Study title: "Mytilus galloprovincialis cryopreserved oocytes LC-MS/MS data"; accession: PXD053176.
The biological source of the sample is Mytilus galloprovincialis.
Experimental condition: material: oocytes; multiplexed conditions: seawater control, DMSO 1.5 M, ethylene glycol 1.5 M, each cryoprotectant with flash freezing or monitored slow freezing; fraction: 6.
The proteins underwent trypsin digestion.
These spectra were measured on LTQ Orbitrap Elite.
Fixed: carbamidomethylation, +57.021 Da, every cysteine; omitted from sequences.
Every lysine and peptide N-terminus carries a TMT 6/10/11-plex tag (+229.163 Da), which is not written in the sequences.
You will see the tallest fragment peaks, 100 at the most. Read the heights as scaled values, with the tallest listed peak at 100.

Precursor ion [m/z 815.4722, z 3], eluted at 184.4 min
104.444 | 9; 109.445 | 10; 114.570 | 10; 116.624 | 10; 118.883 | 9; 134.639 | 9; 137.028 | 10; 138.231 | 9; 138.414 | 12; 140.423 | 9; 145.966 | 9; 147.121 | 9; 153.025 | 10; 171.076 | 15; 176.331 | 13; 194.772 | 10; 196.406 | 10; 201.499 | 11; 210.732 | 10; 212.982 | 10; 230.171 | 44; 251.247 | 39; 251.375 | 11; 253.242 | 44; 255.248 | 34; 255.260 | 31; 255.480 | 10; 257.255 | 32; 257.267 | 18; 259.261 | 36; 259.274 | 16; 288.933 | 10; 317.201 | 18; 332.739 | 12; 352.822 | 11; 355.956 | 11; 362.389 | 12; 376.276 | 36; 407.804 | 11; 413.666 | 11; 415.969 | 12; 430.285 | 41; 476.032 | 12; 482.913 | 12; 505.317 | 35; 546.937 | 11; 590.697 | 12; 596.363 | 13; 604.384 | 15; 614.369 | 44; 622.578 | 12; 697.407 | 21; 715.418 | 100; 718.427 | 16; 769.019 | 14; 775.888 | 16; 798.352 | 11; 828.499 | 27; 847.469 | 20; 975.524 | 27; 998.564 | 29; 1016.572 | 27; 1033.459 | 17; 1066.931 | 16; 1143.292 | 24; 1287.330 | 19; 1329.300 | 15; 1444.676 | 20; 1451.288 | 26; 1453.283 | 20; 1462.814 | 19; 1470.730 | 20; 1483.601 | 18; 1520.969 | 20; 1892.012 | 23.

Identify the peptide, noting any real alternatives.
SLPSTLTSLLNLQENVEK, secure

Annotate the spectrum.
376.276  y1
505.317  y2
604.384  y3
718.427  y4
847.469  y5
975.524  y6
317.201  b1
430.285  b2
614.369  b4
715.418  b5
828.499  b6
1016.572  b8
596.363  b4-H2O
697.407  b5-H2O
998.564  b8-H2O
230.171  tag ion

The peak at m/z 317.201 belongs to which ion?
The annotation at m/z 317.201 is b1, which stands for the first residue (S), charge 1+.

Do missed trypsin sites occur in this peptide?
None were missed.

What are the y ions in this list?
y1, y2, y3, y4, y5 and y6.